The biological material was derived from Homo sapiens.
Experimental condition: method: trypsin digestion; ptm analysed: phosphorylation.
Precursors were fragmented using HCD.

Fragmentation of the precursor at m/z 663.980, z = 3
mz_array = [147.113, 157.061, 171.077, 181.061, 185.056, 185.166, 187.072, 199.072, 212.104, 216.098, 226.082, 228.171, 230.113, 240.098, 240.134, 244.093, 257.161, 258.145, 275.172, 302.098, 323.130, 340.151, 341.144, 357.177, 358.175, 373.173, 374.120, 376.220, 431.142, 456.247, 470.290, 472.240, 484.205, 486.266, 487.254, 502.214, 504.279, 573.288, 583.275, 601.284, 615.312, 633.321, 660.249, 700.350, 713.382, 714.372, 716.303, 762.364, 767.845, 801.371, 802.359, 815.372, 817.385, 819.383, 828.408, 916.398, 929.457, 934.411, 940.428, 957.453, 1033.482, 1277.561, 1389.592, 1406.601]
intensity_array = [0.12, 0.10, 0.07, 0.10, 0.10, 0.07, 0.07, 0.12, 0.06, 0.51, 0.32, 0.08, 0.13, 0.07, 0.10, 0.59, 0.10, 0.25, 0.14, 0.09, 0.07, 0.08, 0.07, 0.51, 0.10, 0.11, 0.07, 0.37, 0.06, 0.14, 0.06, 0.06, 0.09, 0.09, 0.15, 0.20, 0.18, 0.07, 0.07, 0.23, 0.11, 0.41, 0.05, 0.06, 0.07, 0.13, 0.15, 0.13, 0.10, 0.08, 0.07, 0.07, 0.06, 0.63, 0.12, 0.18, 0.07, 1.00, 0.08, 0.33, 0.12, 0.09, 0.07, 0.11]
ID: NELVKEDEVDGEEQTQK (confidence 99%)
Modified residues: none
Explained intensity: 81%
Backbone bonds with an ion: 15 of 16
Organism: Homo sapiens
Observed mass: 1988.918 Da
Order not fixed by the main ion series: N1-E2
Assigned peaks:
* 934.411 = y8
* 819.383 = y7
* 244.093 = b2
* 216.098 = a2
* 357.177 = b3
* 633.321 = y5
* 376.220 = y3
* 957.453 = b8
* 226.082 = b2-H2O
* 258.145 = y2-NH3
* 502.214 = KEDE internal
* 504.279 = y4
* 916.398 = y8-H2O
* 487.254 = y4-NH3
* 275.172 = y2
* 456.247 = b4
* 762.364 = y6
* 230.113 = QT internal
* 828.408 = b7
* 1033.482 = y9
* 147.113 = y1
* 373.173 = y6-NH3 2+
* 615.312 = y5-H2O
* 1406.601 = y12
* 358.175 = QTQ internal
* 257.161 = y2-H2O
* 767.845 = y13 2+
* 486.266 = y4-H2O
* 302.098 = DGE internal
* 1277.561 = y11
* 801.371 = y7-H2O
* 228.171 = VK internal
* 940.428 = b8-NH3
* 340.151 = b3-NH3
* 374.120 = EDE internal
* 713.382 = b6
* 929.457 = a8
* 187.072 = GE internal
* 802.359 = y7-NH3
* 431.142 = DGEE internal
* 817.385 = y14 2+
* 472.240 = VKED internal
* 212.104 = QT-H2O internal